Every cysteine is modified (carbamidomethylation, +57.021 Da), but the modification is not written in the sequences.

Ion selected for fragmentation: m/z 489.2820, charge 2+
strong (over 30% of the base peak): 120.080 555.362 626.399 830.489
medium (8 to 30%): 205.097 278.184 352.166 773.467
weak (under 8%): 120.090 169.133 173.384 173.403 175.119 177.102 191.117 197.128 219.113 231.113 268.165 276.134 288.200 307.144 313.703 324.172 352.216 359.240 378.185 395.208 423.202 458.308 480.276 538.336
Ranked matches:
1) FGFAPVALR (prob. 0.99)
PTMs: none
Molecular formula: C48H72N12O10
Monoisotopic mass: 976.5494 Da
Intensity explained: 95%
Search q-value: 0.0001
Source protein: Mycothiol acetyltransferase (mshD1, A0A0D8FWW3)
Protein positions: 123-131
Taxon: Ferrimicrobium acidiphilum
Order taken from the database: none
Interpreted peaks: 175.119 y1+, 288.200 y2+, 359.240 y3+, 458.308 y4+, 555.362 y5+, 278.184 y5++, 626.399 y6+, 313.703 y6++, 773.467 y7+, 830.489 y8+, 205.097 b2+, 352.166 b3+, 423.202 b4+, 538.336 y5-NH3+, 177.102 a2+, 324.172 a3+, 395.208 a4+, 480.276 prec-H2O++, 169.133 int PV-CO, 191.117 int FA-CO, 197.128 int PV, 219.113 int FA, 268.165 int APV, 276.134 int GFA, 120.080 immonium F

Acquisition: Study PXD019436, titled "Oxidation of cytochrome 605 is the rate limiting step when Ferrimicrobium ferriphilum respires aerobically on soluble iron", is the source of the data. organism=Ferrimicrobium acidiphilum DSM 19497. Recorded for this sample: run type: fraction series; strain: DSM 19497; material: cells; fraction: basic reverse phase fraction 02. The peptides come from proteins digested with trypsin. MS instrument: Orbitrap Fusion | fragmentation: HCD.